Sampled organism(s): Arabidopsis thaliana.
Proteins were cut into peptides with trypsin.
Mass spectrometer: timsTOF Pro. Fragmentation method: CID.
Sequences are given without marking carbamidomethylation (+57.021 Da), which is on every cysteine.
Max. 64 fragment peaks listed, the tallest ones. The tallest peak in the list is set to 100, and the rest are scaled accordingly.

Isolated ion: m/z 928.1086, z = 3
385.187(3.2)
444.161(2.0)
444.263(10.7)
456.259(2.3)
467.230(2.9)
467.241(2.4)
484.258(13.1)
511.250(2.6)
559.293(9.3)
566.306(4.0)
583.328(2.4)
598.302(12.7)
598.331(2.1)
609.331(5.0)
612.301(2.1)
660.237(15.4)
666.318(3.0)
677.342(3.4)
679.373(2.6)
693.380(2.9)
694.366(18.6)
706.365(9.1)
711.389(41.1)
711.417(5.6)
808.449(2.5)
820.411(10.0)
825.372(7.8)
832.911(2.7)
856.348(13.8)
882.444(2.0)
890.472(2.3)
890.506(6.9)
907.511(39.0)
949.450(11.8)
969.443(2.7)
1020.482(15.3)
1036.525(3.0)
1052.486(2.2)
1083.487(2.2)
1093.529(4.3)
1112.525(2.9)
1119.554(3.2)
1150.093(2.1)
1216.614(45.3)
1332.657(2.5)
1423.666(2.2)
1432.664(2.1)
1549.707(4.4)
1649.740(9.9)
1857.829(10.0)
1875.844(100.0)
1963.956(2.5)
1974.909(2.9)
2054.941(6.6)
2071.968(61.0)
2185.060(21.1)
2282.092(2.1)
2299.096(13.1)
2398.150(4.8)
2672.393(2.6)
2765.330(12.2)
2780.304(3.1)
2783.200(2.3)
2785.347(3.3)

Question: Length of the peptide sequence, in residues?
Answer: 26 residues long.

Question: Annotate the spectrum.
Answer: 385.187: b4 | 444.161: int PEGC | 444.263: y4 | 456.259: a5 | 467.230: b5-NH3 | 484.258: b5 | 559.293: y5 | 598.302: b6 | 660.237: int PEGCTD | 666.318: y12(2+) | 693.380: b7-H2O | 694.366: b7-NH3 | 706.365: y6 | 711.389: b7 | 808.449: b8 | 820.411: y7 | 825.372: y15(2+) | 890.472: b9-NH3 | 907.511: b9 | 949.450: y8 | 1020.482: y9 | 1119.554: y10 | 1216.614: y11 | 1332.657: b13-H2O | 1549.707: b15-NH3 | 1649.740: y15 | 1857.829: y17-H2O | 1875.844: y17 | 1974.909: y18 | 2054.941: y19-NH3 | 2071.968: y19 | 2185.060: y20 | 2282.092: y21-NH3 | 2299.096: y21 | 2398.150: y22

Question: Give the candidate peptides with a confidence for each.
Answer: GAQQVNLPVPEGCTDPVAENFDPTAR
Probability: 99%